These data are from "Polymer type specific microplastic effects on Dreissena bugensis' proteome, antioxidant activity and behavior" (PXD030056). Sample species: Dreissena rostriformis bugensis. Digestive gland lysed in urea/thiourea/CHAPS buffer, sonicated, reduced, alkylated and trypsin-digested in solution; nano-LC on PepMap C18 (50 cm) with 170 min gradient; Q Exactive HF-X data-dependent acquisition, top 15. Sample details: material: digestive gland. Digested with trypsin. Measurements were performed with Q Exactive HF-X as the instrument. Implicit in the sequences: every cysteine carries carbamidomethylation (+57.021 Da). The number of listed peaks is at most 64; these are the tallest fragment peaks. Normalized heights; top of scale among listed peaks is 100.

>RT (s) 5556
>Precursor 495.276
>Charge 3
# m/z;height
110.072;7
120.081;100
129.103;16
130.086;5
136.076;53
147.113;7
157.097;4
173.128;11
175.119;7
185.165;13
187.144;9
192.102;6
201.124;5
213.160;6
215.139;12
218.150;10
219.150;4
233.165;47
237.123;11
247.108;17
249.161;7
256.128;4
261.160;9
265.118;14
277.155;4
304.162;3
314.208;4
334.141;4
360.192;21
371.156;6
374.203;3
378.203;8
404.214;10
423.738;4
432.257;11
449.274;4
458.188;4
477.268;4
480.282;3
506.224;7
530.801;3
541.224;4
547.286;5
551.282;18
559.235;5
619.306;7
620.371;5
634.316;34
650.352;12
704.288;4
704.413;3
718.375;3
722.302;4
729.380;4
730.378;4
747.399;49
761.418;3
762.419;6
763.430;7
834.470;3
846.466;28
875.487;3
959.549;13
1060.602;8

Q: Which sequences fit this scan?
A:
1. FLYTLVISDREK (very high)

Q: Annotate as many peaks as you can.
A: 120.081 imm F; 136.076 imm Y; 747.399 y6; 233.165 a2; 634.316 y5; 846.466 y7; 360.192 int(LYT-18); 247.108 int(YT-18); 129.103 y1-18; 265.118 int(YT); 959.549 y8; 185.165 int(LV-28); 215.139 int(TL); 432.257 y3; 173.128 int(IS-28); 237.123 int(YT-28); 261.160 b2; 187.144 int(TL-28); 378.203 int(LYT); 1060.602 y9; 147.113 y1; 249.161 int(LY-28); 213.160 int(LV); 547.286 y4; 201.124 int(IS); 130.086 y1-17; 423.738 y7(2+); 314.208 int(TLV); 730.378 y6-17; 277.155 int(LY); 477.268 int(YTLV); 480.282 y8(2+); 530.801 y9(2+); 374.203 y6(2+)
Likely also present: SPASDTYIVFGEAK, 3+, precursor 495.58. Ions: 218.150 y2; 256.128 b3; 404.214 y4; 458.188 b5; 551.282 y5; 559.235 b6; 650.352 y6; 722.302 b7; 763.430 y7